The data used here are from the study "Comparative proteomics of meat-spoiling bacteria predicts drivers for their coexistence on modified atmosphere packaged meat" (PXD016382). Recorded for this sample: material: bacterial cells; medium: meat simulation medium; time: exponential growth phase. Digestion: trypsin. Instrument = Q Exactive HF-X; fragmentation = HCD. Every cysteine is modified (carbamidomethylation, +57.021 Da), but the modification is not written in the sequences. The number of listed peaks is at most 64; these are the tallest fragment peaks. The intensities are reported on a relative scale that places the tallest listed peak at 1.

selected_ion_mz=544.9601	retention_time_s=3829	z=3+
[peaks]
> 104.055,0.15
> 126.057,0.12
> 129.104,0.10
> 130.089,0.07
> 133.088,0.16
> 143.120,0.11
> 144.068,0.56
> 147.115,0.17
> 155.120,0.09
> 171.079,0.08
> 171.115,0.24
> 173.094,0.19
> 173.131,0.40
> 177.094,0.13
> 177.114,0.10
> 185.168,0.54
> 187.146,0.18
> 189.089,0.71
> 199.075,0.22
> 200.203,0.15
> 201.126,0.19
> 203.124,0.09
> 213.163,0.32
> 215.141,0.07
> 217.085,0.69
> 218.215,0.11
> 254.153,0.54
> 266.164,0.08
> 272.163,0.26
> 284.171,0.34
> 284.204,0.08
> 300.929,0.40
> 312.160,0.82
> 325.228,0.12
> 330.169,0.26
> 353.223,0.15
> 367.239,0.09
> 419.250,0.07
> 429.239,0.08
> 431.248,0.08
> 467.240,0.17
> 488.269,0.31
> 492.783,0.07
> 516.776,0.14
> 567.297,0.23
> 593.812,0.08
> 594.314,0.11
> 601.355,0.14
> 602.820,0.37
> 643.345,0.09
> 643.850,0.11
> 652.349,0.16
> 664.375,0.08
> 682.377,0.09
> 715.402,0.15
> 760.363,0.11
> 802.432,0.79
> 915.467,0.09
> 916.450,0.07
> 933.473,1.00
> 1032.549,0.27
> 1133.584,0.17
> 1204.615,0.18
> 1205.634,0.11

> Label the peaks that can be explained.
ion	m/z
y1 +K	147.12
y2 +H	284.17
y3 +F	431.25
y4 +G	488.27
y5 +L	601.36
y6 +N	715.40
y7 +S	802.43
y8 +M	933.47
y8 2+	467.24
y9 +V	1032.55
y9 2+	516.78
y10 +T	1133.58
y10 2+	567.30
y11 +A	1204.62
y11 2+	602.82
y12 2+ +V	652.35
b2 +DT	217.09
b3 +I	330.17
b4 +V	429.24
y1-H2O	129.10
y1-NH3	130.09
y2-H2O	266.16
y8-H2O	915.47
y8-NH3	916.45
y11-H2O 2+	593.81
y11-NH3 2+	594.31
y12-H2O 2+	643.35
y12-NH3 2+	643.85
b2-H2O	199.08
b3-H2O	312.16
b7-H2O	682.38
a2	189.09
VA-CO internal	143.12
VA internal	171.12
AT internal	173.09
TV-CO internal	173.13
IV-CO internal	185.17
TI-CO internal	187.15
TV internal	201.13
IV internal	213.16
TI internal	215.14
VAT-H2O internal	254.15
VAT internal	272.16
imm. M	104.06

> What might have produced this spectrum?
DTIVATVMSNLGFHK
P(correct): 99%

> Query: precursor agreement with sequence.
The computed m/z is 544.9520; the error is therefore +14.9 ppm.

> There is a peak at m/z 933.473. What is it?
The peak at m/z 933.473 is the ion y8, which here means the last 8 residues (MSNLGFHK), charge 1+.

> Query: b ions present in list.
b2, b3 and b4.